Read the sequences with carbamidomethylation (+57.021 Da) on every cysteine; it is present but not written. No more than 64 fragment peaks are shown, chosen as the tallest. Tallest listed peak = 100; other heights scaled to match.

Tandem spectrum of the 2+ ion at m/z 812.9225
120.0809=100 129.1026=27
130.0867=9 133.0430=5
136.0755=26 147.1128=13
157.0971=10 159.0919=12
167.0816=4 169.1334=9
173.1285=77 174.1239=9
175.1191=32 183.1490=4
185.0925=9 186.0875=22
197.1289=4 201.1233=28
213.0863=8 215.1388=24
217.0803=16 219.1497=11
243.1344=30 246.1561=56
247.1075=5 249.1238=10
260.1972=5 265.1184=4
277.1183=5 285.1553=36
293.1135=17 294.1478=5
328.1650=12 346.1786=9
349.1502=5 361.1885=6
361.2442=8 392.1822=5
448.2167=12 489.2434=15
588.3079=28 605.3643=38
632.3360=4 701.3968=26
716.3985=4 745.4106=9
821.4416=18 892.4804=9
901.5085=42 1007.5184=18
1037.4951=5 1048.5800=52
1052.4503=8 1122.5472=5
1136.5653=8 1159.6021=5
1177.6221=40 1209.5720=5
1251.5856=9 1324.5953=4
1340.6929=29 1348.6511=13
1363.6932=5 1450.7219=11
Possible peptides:
1. VGQYEFSLLVQDAR: 99%
Modified residues: none
Molecular formula: C73H113N19O23
Calculated mass: 1623.8257 Da
Intensity explained: 66%
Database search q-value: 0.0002
Protein's organism: Dreissena polymorpha
Fragment annotation: 120.0809 (F immonium); 129.1026 (a2); 136.0755 (Y immonium); 157.0971 (b2); 173.1285 (int. SL-CO); 175.1191 (y1); 186.0875 (int. GQ); 201.1233 (int. SL); 246.1561 (y2); 249.1238 (int. EF-CO); 265.1184 (int. YE-CO); 277.1183 (int. EF); 285.1553 (b3); 293.1135 (int. YE); 349.1502 (int. GQY); 361.1885 (y3); 448.2167 (b4); 489.2434 (y4); 588.3079 (y5); 701.3968 (y6); 901.5085 (y8); 1048.5800 (y9); 1159.6021 (y10-H2O); 1177.6221 (y10); 1340.6929 (y11); 1450.7219 (b13)

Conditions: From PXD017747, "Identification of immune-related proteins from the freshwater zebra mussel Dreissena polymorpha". Derived from Dreissena polymorpha. The proteins had been digested by trypsin. Mass spectrometer: Q Exactive HF.